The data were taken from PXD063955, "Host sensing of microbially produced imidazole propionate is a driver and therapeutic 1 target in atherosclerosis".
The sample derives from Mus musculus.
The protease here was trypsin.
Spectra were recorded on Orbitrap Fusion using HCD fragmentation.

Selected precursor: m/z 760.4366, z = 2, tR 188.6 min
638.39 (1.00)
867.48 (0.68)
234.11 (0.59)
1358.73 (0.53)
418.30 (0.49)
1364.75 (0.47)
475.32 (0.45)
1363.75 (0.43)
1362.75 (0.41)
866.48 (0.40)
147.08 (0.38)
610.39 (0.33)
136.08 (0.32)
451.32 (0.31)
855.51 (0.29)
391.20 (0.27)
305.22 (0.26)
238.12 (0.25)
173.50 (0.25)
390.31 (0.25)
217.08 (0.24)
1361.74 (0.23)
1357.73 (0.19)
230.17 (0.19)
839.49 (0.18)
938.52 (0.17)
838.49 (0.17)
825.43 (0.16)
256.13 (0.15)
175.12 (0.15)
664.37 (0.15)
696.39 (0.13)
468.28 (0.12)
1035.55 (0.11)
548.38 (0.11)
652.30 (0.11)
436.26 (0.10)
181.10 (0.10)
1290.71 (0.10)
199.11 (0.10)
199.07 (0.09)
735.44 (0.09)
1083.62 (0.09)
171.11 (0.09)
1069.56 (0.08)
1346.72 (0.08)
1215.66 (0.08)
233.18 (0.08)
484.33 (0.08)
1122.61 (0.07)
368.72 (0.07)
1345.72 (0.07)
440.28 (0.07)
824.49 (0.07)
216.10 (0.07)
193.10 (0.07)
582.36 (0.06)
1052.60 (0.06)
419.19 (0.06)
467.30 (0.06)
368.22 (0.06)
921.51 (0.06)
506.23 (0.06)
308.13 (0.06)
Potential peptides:
#1 (+304.21)-YLDELMK(+304.21), 90%
Molecular formula: C57[13C]14H116N10[15N]4O19S; Precursor error: -1.7 ppm; Share of listed intensity explained: 15%; Cleavages seen: 5 of 6; Protein match: Ras GTPase-activating-like protein IQGAP1 (Iqgap1, Q9JKF1); Protein's organism: Mus musculus; Neutral mass: 1518.859 Da
Explained peaks:
451.32  y1 +K(+304.21)
582.36  y2 +M
824.49  y4 +EL
1052.60  y6 +LD
468.28  b1 +(+304.21)-Y
696.39  b3 +LD
825.43  b4 +E
938.52  b5 +L
1069.56  b6 +M
921.51  y5-H2O
440.28  a1
136.08  Imm-Y
305.22  cleaved tag
Probably mixed in: (+304.21)-MIDLSGNPVLR [z=2] - y1 175.12, y4 484.33, b3 664.37, y8 855.51, b7 1035.55, y10 1083.62